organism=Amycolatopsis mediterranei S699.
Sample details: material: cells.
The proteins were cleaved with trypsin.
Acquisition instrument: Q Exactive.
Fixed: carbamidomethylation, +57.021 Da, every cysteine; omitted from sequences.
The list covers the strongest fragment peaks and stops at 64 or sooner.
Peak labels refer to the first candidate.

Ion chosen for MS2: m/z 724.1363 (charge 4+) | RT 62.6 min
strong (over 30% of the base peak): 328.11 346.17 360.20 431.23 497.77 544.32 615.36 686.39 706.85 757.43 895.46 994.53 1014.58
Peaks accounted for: 360.20: y4; 431.23: y5 +A; 544.32: y6 +I; 615.36: y7 +A; 686.39: y8 +A; 757.43: y9 +A; 1014.58: y12 +GSI; 706.85: y16²⁺; 895.46: b9; 994.53: b10 +V; 328.11: int. PDD
Sequence: LVSANPQANVIVFGAPDDAGSIAAAIAGGAR, probability 0.90
PTMs: none
Molecular formula: C126H205N37O41
Calculated mass: 2892.5094 Da
Precursor error: +2.3 ppm
Intensity explained: 85%
Bond coverage: 10 of 30
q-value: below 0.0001
Organism: Amycolatopsis mediterranei
Residues the ladder does not order: L1-N9, I11-A15, P16-A19, G20-I22, G28-R31